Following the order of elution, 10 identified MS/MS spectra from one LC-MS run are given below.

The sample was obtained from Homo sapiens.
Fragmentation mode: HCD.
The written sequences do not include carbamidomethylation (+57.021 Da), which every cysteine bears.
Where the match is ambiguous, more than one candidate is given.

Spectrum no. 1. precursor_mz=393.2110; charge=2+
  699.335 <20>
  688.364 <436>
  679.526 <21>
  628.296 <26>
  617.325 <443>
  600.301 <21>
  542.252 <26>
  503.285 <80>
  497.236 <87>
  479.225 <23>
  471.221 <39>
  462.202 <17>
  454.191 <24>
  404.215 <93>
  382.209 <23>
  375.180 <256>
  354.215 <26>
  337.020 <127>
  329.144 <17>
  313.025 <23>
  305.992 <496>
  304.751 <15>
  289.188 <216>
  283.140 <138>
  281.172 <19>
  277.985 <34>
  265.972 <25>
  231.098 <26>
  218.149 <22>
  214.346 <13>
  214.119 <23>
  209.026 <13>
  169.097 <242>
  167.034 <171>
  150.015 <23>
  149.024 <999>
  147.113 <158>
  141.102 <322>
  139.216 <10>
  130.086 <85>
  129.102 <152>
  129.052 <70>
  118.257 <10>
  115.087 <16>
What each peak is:
  147.11 y1+
  218.15 y2+
  289.19 y3+
  404.22 y4+
  503.29 y5+
  617.33 y6+
  688.36 y7+
  169.10 b2+
  283.14 b3+
  382.21 b4+
  497.24 b5+
  129.10 y1-H2O+
  130.09 y1-NH3+
  600.30 y6-NH3+
  479.23 b5-H2O+
  141.10 a2+
  354.22 a4+
  214.12 int NV
  329.14 int NVD
Top candidate: PANVDAAK
Certainty: almost certain
Runners-up: none
Modified residues: none
Calculated mass: 784.4079 Da
Bonds covered: 7 of 7
Protein's organism: Homo sapiens
Precursor neutral mass: 784.407 Da

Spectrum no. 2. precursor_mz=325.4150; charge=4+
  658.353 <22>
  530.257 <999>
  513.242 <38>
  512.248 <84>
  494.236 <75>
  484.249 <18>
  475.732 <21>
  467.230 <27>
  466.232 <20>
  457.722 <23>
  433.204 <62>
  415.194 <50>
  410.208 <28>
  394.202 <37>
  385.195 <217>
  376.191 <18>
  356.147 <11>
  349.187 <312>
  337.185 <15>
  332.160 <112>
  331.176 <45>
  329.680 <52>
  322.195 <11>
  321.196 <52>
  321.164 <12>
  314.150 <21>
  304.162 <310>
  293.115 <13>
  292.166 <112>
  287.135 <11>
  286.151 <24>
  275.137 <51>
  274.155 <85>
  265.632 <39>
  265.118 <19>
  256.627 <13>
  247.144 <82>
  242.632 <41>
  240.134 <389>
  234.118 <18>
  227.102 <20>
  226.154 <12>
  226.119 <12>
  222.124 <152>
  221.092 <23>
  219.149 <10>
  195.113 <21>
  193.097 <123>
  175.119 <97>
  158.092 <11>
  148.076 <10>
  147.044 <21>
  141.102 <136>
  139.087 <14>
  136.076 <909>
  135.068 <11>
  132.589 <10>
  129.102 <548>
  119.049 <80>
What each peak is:
  175.12 y1+
  304.16 y2+
  433.20 y3+
  530.26 y4+
  265.63 y4++
  658.35 y5+
  329.68 y5++
  394.20 y6++
  475.73 y7++
  292.17 b2+
  349.19 b3+
  512.25 b4+
  256.63 b4++
  385.20 b6++
  158.09 y1-NH3+
  286.15 y2-H2O+
  287.14 y2-NH3+
  415.19 y3-H2O+
  274.16 b2-H2O+
  275.14 b2-NH3+
  331.18 b3-H2O+
  332.16 b3-NH3+
  494.24 b4-H2O+
  376.19 b6-H2O++
  193.10 int YG-CO
  221.09 int YG
  226.15 int KP
  227.10 int PE
  265.12 int YE-CO
  293.12 int YE
  356.15 int PEE
  136.08 immonium Y
Top candidate: KYGYEKPEER
Certainty: almost certain
Runners-up: none
Modified residues: none
Calculated mass: 1297.6303 Da
Bonds covered: 8 of 9
Protein's organism: Homo sapiens
Precursor neutral mass: 1297.631 Da

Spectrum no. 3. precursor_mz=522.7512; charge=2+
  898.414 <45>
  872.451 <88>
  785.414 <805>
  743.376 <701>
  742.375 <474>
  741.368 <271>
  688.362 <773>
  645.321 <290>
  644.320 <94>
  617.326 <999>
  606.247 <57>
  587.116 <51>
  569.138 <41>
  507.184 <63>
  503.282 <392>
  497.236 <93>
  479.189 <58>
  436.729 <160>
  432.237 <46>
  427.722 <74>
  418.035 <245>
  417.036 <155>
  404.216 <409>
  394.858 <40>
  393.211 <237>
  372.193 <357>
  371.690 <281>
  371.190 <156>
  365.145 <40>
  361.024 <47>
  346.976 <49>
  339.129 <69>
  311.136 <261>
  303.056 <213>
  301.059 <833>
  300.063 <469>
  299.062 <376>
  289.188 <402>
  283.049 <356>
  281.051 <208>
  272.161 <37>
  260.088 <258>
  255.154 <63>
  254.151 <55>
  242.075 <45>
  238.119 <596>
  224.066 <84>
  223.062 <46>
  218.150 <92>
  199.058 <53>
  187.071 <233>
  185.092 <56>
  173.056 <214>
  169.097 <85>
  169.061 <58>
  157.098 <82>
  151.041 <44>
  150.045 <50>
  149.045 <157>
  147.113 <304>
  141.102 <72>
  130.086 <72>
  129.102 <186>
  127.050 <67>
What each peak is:
  147.11 y1+
  218.15 y2+
  289.19 y3+
  404.22 y4+
  503.28 y5+
  617.33 y6+
  688.36 y7+
  785.41 y8+
  393.21 y8++
  872.45 y9+
  436.73 y9++
  173.06 b2+
  260.09 b3+
  129.10 y1-H2O+
  130.09 y1-NH3+
  272.16 y3-NH3+
  427.72 y9-H2O++
  242.08 b3-H2O+
  339.13 b4-H2O+
  497.24 int PANVD
Top candidate: GDSPANVDAAK
Certainty: almost certain
Runners-up: none
Modified residues: none
Calculated mass: 1043.4884 Da
Bonds covered: 9 of 10
Protein's organism: Homo sapiens
Precursor neutral mass: 1043.488 Da

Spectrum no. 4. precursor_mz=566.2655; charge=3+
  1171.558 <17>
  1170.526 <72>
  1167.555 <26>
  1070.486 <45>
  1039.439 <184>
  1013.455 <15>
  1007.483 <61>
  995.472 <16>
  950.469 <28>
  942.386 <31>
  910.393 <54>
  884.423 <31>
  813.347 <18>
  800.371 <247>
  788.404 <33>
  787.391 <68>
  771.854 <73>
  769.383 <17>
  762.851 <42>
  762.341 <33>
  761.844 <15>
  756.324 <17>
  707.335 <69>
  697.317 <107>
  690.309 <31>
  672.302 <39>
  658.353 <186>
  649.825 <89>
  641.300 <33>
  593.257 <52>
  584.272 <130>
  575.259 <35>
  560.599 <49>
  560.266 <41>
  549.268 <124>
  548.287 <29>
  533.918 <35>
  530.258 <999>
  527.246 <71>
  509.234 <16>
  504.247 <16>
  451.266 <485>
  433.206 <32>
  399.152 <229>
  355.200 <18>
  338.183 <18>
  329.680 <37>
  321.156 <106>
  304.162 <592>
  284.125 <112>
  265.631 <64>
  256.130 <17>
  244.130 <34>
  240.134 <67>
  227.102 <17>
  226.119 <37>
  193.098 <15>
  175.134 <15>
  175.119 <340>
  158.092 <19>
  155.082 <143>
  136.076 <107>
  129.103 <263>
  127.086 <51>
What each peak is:
  175.12 y1+
  304.16 y2+
  433.21 y3+
  530.26 y4+
  265.63 y4++
  658.35 y5+
  329.68 y5++
  787.39 y6+
  950.47 y7+
  1007.48 y8+
  504.25 y8++
  649.83 y10++
  707.34 y11++
  771.85 y12++
  800.37 y13++
  533.92 y13+++
  155.08 b2+
  284.13 b3+
  399.15 b4+
  527.25 b5+
  690.31 b6+
  910.39 b8+
  1039.44 b9+
  584.27 b10++
  697.32 b12++
  761.84 b13++
  158.09 y1-NH3+
  769.38 y6-H2O+
  762.85 y12-H2O++
  509.23 b5-H2O+
  672.30 b6-H2O+
  575.26 b10-H2O++
  127.09 a2+
  256.13 a3+
  560.27 prec-H2O+++
  227.10 int PE
  244.13 int DK
  355.20 int EKP
  136.08 immonium Y
  560.60 prec-H2O+++ isotope
Top candidate: PGEDKYGYEKPEER
Certainty: almost certain
Runners-up: none
Modified residues: none
Calculated mass: 1695.7740 Da
Bonds covered: 13 of 13
Protein's organism: Homo sapiens
Precursor neutral mass: 1695.775 Da

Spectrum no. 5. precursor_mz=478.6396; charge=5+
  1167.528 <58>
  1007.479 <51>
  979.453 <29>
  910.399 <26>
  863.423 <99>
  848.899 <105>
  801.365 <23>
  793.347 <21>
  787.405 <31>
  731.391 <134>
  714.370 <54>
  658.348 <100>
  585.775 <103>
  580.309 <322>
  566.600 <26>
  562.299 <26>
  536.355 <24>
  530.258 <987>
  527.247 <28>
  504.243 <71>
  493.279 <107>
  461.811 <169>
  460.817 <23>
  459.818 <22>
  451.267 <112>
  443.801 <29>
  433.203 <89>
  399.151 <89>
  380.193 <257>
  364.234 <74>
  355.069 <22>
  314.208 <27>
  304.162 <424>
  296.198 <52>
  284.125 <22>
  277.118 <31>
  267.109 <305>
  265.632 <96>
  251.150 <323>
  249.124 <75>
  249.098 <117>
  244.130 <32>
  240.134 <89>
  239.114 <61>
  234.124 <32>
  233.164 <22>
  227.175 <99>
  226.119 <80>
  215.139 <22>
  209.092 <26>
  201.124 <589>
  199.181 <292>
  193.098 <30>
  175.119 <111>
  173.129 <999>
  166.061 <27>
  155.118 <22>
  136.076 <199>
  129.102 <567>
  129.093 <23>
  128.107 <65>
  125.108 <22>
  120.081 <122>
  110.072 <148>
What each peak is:
  175.12 y1+
  304.16 y2+
  433.20 y3+
  530.26 y4+
  265.63 y4++
  658.35 y5+
  1007.48 y8+
  504.24 y8++
  585.78 y9++
  848.90 y14++
  201.12 b2+
  314.21 b3+
  296.20 b3-H2O+
  173.13 a2+
  199.18 int IL-CO
  227.18 int IL
  239.11 int HE-CO
  244.13 int DK
  249.10 int HE-H2O
  251.15 int LH
  267.11 int HE
  284.13 int EPG
  364.23 int ILH
  380.19 int LHE
  399.15 int PGED
  451.27 int SILH
  493.28 int ILHE
  527.25 int PGEDK
  110.07 immonium H
  136.08 immonium Y
Top candidate: ISILHEPGEDKYGYEKPEER
Certainty: almost certain
Runners-up: none
Modified residues: none
Calculated mass: 2388.1598 Da
Bonds covered: 10 of 19
Protein's organism: Homo sapiens
Precursor neutral mass: 2388.162 Da

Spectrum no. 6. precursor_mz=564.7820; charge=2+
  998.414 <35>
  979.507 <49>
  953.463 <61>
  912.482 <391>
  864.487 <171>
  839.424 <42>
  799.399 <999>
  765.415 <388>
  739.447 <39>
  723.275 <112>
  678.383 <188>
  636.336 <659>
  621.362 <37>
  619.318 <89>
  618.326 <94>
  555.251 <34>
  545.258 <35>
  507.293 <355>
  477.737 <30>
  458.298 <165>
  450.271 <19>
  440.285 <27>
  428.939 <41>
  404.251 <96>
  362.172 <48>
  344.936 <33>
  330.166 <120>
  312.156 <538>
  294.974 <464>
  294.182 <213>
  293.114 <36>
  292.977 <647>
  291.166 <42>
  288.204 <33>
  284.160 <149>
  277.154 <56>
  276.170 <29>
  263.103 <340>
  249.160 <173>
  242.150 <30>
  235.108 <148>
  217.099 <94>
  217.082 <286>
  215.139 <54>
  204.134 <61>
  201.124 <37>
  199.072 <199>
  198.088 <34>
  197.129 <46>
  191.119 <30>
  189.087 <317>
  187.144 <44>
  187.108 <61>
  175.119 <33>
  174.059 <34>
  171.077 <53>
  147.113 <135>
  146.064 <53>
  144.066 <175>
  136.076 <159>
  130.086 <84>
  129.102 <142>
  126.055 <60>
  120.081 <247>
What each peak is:
  147.11 y1+
  294.18 y2+
  450.27 y4+
  507.29 y5+
  636.34 y6+
  799.40 y7+
  912.48 y8+
  217.08 b2+
  330.17 b3+
  129.10 y1-H2O+
  130.09 y1-NH3+
  276.17 y2-H2O+
  277.15 y2-NH3+
  618.33 y6-H2O+
  199.07 b2-H2O+
  312.16 b3-H2O+
  189.09 a2+
  187.14 int TL-CO
  197.13 int TL-H2O
  215.14 int TL
  293.11 int YE
  120.08 immonium F
  136.08 immonium Y
Top candidate: DTLYEGGVFK
Certainty: almost certain
Runners-up: none
Modified residues: none
Calculated mass: 1127.5499 Da
Bonds covered: 7 of 9
Protein's organism: Homo sapiens
Precursor neutral mass: 1127.549 Da

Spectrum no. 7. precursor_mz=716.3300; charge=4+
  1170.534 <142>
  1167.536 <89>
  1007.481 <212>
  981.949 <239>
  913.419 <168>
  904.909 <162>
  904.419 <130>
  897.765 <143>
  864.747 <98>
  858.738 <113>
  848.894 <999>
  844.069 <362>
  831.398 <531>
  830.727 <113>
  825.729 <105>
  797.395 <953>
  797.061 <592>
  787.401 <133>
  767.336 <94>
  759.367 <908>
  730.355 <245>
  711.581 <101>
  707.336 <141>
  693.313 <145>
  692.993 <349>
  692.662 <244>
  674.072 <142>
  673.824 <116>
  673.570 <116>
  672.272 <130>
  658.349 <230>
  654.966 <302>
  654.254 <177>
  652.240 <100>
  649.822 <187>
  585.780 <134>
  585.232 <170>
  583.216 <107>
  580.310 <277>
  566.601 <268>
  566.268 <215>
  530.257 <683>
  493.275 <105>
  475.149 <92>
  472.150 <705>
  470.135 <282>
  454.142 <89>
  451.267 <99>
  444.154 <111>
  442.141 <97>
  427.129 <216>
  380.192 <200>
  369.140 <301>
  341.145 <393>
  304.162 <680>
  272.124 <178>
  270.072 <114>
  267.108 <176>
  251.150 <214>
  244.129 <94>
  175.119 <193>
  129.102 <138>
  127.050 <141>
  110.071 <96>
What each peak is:
  175.12 y1+
  304.16 y2+
  530.26 y4+
  658.35 y5+
  787.40 y6+
  1007.48 y8+
  1170.53 y9+
  585.78 y9++
  649.82 y10++
  707.34 y11++
  848.89 y14++
  566.27 y14+++
  913.42 y15++
  981.95 y16++
  654.97 y16+++
  730.36 y18+++
  759.37 y19+++
  797.06 y20+++
  904.42 y15-H2O++
  904.91 y15-NH3++
  244.13 int DK
  251.15 int LH
  267.11 int HE
  380.19 int LHE
  451.27 int SILH
  493.28 int ILHE
  110.07 immonium H
  566.60 y14+++ isotope
  797.40 y20+++ isotope
Top candidate: [Acetyl]-GDVCISILHEPGEDKYGYEKPEER
Certainty: highly likely
Runners-up: none
Modified residues: acetylation on the N-terminus
Calculated mass: 2861.3178 Da
Bonds covered: 15 of 23
Protein's organism: Homo sapiens
Precursor neutral mass: 2861.291 Da

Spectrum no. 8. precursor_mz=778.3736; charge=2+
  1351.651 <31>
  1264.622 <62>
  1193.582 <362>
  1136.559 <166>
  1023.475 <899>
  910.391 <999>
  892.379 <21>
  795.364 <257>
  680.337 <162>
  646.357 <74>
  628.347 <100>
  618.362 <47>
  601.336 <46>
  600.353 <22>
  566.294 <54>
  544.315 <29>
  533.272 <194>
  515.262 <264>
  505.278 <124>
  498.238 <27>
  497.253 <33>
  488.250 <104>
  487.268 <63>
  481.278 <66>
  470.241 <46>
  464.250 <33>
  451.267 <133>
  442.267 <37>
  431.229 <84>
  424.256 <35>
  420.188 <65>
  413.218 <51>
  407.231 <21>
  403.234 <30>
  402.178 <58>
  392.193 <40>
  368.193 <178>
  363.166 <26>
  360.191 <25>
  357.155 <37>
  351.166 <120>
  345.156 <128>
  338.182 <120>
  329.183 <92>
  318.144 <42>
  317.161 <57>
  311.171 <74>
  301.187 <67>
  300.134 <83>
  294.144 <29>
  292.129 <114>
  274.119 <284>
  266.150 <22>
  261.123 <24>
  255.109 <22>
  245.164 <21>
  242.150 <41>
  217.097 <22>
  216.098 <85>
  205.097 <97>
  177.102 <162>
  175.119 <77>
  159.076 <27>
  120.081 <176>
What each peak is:
  175.12 y1+
  338.18 y2+
  451.27 y3+
  566.29 y4+
  680.34 y5+
  795.36 y6+
  910.39 y7+
  1023.48 y8+
  1136.56 y9+
  1193.58 y10+
  1264.62 y11+
  1351.65 y12+
  205.10 b2+
  292.13 b3+
  363.17 b4+
  420.19 b5+
  533.27 b6+
  646.36 b7+
  892.38 y7-H2O+
  274.12 b3-H2O+
  345.16 b4-H2O+
  402.18 b5-H2O+
  515.26 b6-H2O+
  628.35 b7-H2O+
  177.10 a2+
  392.19 a5+
  505.28 a6+
  618.36 a7+
  159.08 int SA
  216.10 int SAG
  242.15 int AGL
  329.18 int SAGL
  120.08 immonium F
Top candidate: GFSAGLIDDNDLYR
Certainty: almost certain
Runners-up: none
Modified residues: none
Calculated mass: 1554.7314 Da
Bonds covered: 12 of 13
Protein's organism: Homo sapiens
Precursor neutral mass: 1554.733 Da

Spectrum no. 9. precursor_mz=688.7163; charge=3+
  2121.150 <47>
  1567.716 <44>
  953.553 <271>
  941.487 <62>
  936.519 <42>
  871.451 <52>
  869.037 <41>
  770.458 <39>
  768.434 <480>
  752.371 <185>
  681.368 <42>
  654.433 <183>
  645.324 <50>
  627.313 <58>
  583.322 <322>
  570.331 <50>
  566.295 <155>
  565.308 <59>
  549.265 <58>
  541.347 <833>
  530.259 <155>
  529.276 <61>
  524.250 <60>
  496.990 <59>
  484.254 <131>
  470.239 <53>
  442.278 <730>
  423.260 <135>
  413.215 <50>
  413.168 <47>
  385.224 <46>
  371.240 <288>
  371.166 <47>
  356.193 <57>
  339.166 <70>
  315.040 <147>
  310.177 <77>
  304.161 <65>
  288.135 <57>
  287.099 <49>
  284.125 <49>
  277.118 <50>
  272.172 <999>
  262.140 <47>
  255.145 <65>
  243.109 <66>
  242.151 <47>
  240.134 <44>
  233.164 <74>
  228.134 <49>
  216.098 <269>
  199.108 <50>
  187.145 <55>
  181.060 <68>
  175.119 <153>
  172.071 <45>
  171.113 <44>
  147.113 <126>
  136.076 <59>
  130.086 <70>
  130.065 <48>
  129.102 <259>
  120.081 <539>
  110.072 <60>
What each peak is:
  175.12 y1+
  272.17 y2+
  371.24 y3+
  442.28 y4+
  541.35 y5+
  654.43 y6+
  953.55 y9+
  228.13 b2+
  356.19 b3+
  484.25 b4+
  583.32 b5+
  255.15 y2-NH3+
  936.52 y9-NH3+
  339.17 b3-NH3+
  565.31 b5-H2O+
  566.30 b5-NH3+
  752.37 b6-NH3+
  171.11 int VA
  242.15 int LQ
  243.11 int NQ
  288.14 int WT
  371.17 int NQQ
  413.22 int GQNL
  470.24 int NQQV
  529.28 int WTLQ
Top candidate: LNQQVWTLQGQNLVAVPR
Certainty: almost certain
Runners-up: none
Modified residues: none
Calculated mass: 2063.1276 Da
Bonds covered: 11 of 17
Protein's organism: Homo sapiens
Precursor neutral mass: 2063.127 Da

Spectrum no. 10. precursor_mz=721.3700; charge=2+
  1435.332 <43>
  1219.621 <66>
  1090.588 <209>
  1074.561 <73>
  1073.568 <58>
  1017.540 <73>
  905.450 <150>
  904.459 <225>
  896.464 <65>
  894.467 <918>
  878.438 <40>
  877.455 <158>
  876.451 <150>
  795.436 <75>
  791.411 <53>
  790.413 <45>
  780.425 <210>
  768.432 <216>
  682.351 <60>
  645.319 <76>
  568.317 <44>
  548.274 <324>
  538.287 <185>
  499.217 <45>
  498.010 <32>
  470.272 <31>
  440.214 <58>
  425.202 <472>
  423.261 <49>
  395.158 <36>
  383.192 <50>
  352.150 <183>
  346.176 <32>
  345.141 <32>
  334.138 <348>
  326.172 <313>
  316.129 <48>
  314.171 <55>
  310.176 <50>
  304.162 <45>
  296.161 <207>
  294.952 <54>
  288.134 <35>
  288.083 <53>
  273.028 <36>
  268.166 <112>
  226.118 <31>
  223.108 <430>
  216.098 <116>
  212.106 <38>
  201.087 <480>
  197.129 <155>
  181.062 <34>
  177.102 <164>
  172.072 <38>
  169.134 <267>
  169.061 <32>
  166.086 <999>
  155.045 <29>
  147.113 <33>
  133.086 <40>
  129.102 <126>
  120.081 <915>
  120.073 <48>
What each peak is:
  166.09 y1+
  223.11 y2+
  352.15 y3+
  548.27 y5+
  790.41 y7+
  904.46 y8+
  1017.54 y9+
  296.16 b3+
  425.20 b4+
  538.29 b5+
  780.43 b7+
  894.47 b8+
  1090.59 b10+
  1219.62 b11+
  334.14 y3-H2O+
  876.45 b8-H2O+
  1073.57 b10-NH3+
  197.13 a2+
  268.17 a3+
  201.09 int AE
  314.17 int LAE
  326.17 int PVE
  383.19 int PVEG
  440.21 int NPVE
  470.27 int LNKN
  120.08 immonium F
  877.46 b8-H2O+ isotope
Top candidate: [Gln->pyro-Glu]-QLAELNKNPVEGF
Certainty: almost certain
Runners-up: none
Modified residues: cyclisation to pyroglutamate on the N-terminus
Calculated mass: 1440.7249 Da
Bonds covered: 9 of 12
Protein's organism: Homo sapiens
Precursor neutral mass: 1440.725 Da